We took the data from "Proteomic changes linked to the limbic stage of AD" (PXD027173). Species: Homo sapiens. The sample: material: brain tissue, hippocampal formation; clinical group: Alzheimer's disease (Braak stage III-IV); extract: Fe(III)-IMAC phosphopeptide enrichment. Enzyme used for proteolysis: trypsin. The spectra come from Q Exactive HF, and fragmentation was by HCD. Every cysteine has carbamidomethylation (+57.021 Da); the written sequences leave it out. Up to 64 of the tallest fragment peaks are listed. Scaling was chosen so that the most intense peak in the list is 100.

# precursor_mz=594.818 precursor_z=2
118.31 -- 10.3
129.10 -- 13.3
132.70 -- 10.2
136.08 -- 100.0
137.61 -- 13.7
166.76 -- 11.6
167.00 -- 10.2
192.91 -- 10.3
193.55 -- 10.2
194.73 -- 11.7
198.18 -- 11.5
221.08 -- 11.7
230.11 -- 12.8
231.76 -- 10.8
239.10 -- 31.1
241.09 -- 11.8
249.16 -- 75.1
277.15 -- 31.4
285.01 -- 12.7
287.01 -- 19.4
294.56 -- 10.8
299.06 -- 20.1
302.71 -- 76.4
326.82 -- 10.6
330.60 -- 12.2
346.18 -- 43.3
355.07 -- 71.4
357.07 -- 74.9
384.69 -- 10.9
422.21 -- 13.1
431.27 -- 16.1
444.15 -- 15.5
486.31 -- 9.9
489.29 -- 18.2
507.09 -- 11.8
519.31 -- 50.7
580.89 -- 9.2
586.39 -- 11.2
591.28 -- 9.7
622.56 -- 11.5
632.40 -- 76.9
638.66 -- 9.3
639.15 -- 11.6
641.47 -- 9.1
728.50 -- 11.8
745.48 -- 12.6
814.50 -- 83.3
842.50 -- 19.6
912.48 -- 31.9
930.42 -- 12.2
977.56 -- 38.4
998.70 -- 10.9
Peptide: LYS[+79.9663]ILGTTLK, confident, 99%
Mods: phosphorylation on S3
Share of listed intensity explained: 47%
Bonds covered: 4 of 9
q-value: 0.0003
Taxon: Homo sapiens
Order not shown by the fragments: L1-Y2, G6-K10
Fragment assignments: y1-H2O (129.10), imm. Y (136.08), a2 (249.16), b2 (277.15), b3-H3PO4 (346.18), b3 (444.15), y9-H3PO4²⁺ (489.29), y5 (519.31), y6 (632.40), y7 (745.48), y8-H3PO4 (814.50), y8 (912.48), y9-H3PO4 (977.56)